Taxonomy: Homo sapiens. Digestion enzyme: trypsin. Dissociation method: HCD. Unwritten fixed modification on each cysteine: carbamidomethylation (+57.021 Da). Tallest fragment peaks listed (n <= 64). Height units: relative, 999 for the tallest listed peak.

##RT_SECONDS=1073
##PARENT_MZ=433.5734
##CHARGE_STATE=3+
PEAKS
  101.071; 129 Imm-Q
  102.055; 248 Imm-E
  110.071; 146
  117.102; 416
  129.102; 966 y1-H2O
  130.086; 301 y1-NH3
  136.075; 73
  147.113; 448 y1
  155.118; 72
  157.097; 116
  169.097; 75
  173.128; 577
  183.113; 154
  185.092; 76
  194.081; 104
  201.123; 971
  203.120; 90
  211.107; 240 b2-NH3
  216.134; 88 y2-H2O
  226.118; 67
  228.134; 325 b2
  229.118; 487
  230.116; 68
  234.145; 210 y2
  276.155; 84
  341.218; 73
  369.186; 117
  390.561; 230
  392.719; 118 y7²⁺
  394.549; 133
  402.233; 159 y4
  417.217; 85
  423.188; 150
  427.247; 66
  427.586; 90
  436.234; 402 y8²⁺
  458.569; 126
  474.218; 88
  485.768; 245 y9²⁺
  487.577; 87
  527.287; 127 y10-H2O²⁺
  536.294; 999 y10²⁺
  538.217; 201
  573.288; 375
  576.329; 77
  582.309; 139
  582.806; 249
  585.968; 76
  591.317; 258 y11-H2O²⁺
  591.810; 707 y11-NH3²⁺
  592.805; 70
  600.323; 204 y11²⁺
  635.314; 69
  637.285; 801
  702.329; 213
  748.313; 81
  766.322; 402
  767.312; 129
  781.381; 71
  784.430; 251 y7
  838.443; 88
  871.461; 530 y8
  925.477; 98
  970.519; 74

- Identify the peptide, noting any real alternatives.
  VQTVSPREPASK
Confidence: high
Runners-up: none found
Probably co-isolated: VEVDM(+15.99)EK (2+), giving b2 229.118, y2 276.155, y3 423.188, y4 538.217, y5 637.285, y6 766.322